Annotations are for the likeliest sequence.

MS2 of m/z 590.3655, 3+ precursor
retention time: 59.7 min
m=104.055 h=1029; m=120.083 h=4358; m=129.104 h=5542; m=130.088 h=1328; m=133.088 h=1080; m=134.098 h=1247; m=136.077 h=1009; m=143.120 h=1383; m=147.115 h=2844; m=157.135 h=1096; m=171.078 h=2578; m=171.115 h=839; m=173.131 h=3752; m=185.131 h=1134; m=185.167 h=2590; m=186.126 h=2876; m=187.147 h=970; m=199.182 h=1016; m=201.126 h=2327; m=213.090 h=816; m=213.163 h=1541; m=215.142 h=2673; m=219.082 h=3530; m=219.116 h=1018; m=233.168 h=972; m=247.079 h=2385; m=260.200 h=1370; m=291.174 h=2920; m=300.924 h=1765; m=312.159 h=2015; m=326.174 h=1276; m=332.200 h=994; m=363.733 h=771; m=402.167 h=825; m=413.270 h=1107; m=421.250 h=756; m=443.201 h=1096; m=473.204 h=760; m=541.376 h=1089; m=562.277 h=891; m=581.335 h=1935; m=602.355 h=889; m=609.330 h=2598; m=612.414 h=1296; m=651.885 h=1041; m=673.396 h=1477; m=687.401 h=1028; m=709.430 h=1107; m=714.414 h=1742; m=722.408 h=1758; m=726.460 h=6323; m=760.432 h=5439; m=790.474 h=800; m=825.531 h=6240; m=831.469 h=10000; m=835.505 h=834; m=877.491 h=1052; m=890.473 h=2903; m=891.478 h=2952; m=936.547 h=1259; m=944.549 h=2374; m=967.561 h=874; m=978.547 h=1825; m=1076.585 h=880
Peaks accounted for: y1 = 147.12 | y5 = 602.36 | y6 = 673.40 | y7 = 760.43 | y8 = 831.47 | y9 = 944.55 | b5 = 541.38 | b6 = 612.41 | b7 = 726.46 | b7^2 = 363.73 | b8 = 825.53 | b8^2 = 413.27 | y1-H2O = 129.10 | y1-NH3 = 130.09 | b7-NH3 = 709.43 | int SANE = 402.17
Proposed peptides: {"KVLSLANVIASANEIVK": "very strong, 98%"}
Mods: none | Molecular formula: C79H141N21O24 | Calculated mass: 1768.0458 Da | Mass error: +16.3 ppm | Explained intensity: 38% | Cleavages seen: 9 of 16 | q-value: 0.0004 | From protein: Phosphoenolpyruvate hydrolase family protein (RAK27_02800, A0AAW9JSN6) | Protein positions: 194-210 | Species: Carnobacterium maltaromaticum | Neutral mass: 1768.075 Da

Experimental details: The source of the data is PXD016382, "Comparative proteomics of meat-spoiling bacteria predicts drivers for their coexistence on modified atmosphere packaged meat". The sample: material: bacterial cells; medium: meat simulation medium; time: exponential growth phase. The proteins were cleaved with trypsin. Instrument: Q Exactive HF-X (fragmentation by HCD).